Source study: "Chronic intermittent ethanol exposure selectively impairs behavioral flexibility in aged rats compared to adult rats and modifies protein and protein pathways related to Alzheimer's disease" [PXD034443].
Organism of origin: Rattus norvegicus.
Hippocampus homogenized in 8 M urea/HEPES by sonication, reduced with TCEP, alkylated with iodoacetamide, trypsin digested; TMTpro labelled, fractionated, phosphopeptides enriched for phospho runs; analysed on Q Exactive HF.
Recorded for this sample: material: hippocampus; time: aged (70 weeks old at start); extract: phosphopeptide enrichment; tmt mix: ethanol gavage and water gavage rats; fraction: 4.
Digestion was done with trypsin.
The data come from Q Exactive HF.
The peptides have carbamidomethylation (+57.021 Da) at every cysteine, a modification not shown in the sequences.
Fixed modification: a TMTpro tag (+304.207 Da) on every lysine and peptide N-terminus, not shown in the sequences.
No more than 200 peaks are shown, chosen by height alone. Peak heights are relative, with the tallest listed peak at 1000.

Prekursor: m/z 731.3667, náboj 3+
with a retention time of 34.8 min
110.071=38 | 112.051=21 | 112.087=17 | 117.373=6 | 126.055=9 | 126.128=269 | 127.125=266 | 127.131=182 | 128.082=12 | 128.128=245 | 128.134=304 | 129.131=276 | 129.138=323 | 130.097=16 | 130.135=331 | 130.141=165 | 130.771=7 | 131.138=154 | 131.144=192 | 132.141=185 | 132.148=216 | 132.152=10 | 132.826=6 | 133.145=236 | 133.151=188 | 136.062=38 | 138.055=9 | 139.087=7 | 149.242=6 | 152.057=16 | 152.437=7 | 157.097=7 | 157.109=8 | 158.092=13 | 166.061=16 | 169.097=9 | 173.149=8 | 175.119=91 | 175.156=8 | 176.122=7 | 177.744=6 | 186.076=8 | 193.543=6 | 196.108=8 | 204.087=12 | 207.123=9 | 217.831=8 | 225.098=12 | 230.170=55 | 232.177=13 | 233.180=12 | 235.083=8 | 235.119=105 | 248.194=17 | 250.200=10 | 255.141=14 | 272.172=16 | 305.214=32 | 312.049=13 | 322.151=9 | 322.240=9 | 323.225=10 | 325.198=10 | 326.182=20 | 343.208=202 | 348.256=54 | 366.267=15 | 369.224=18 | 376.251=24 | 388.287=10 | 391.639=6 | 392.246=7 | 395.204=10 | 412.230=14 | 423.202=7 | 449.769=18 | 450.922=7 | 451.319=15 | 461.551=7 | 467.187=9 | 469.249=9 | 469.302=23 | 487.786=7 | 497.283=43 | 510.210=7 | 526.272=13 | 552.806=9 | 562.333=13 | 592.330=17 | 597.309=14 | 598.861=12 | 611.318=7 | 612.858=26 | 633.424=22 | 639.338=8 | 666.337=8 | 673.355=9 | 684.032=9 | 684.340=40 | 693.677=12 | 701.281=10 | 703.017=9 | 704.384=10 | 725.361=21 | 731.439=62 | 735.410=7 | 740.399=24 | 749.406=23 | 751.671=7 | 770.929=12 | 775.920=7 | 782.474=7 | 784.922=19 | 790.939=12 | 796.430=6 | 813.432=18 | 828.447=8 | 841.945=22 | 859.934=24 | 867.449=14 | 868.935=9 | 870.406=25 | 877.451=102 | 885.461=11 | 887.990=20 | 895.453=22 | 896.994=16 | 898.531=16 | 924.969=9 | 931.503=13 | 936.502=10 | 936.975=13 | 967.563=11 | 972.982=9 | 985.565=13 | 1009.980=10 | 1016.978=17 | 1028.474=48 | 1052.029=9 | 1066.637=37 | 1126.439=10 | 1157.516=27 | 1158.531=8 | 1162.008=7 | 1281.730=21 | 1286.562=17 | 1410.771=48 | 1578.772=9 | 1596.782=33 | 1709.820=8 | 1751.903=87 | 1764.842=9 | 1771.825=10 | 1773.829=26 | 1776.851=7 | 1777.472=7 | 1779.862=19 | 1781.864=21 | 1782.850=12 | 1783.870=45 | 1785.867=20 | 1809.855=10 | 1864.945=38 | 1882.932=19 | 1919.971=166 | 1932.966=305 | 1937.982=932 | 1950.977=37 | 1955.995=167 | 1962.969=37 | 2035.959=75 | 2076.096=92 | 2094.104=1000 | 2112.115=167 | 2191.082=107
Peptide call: AKEEGTGESAGGS[Phospho]PAR
How sure: confident
Modified residues: phosphorylation on S13; Theoretical neutral mass: 2191.0767 Da; Precursor mass error: +0.7 ppm; Cleavages seen: 13 of 15; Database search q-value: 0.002; Protein match: Syntaphilin (Snph, B5DF41); Protein's organism: Rattus norvegicus; Observed mass: 2191.078 Da
Identified fragments:
112.087,R-NH3 immonium
126.128,tag reporter
127.125,tag reporter
127.131,tag reporter
128.128,tag reporter
128.134,tag reporter
129.131,tag reporter
129.138,tag reporter
130.135,tag reporter
130.141,tag reporter
131.138,tag reporter
131.144,tag reporter
132.141,tag reporter
132.148,tag reporter
132.152,tag reporter
133.145,tag reporter
133.151,tag reporter
157.109,y1-H2O
158.092,y1-NH3
175.119,y1
176.122,y1 13C
305.214,intact tag
325.198,y3-H2O
326.182,y3-NH3
343.208,y3
348.256,a1
376.251,b1
412.230,y4-H3PO4
469.249,y5-H3PO4
469.302,b3 2+
510.210,y4
526.272,y6-H3PO4
562.333,b5 2+
597.309,y7-H3PO4
612.858,b6 2+
684.340,y8-H3PO4
725.361,precursor-H2O 3+
740.399,b9-H2O 2+
749.406,b9 2+
775.920,b10-H2O 2+
784.922,b10 2+
813.432,b11 2+
841.945,b12 2+
859.934,y15-H3PO4 2+
870.406,y10-H3PO4
1028.474,y12-H3PO4
1066.637,b4
1157.516,y13-H3PO4
1281.730,b7
1286.562,y14-H3PO4
1410.771,b8
1751.903,b13-H3PO4